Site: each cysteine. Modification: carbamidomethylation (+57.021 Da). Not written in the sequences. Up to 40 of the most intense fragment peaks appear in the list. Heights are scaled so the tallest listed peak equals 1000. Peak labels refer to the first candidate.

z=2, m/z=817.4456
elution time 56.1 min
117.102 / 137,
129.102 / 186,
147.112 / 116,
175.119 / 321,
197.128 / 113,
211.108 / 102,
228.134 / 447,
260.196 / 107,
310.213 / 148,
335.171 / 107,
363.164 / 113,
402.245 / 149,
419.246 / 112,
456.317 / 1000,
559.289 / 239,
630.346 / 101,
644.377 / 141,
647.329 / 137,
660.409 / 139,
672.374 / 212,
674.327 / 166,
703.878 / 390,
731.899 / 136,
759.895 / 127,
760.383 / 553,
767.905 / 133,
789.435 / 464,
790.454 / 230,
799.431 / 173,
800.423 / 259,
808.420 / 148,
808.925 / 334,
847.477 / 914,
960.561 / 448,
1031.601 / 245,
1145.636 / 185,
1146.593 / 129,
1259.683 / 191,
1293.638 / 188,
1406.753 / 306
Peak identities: 175.119 (y1 +R) | 402.245 (y4 +GGI) | 790.454 (y7 +PYK) | 847.477 (y8 +G) | 960.561 (y9 +I) | 1031.601 (y10 +A) | 1145.636 (y11 +N) | 1259.683 (y12 +N) | 630.346 (y12²⁺) | 1406.753 (y13 +F) | 703.878 (y13²⁺) | 767.905 (y14²⁺ +Q) | 228.134 (b2 +VQ) | 674.327 (b6) | 211.108 (b2-NH3) | 808.925 (prec-NH3²⁺)
Peptide candidates:
- VQFNNAIGPYKGGIR, 0.99
Modifications: none
Chemical formula: C74H116N22O20
Precursor mass error: +1.8 ppm
Measured neutral mass: 1632.877 Da
Residues the ladder does not order: P9-K11, G12-I14

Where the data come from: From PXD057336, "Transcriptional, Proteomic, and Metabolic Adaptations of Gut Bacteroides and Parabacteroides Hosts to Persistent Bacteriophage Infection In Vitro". Digestion enzyme: trypsin. Spectra were acquired by HCD fragmentation; the instrument was Orbitrap Exploris 480.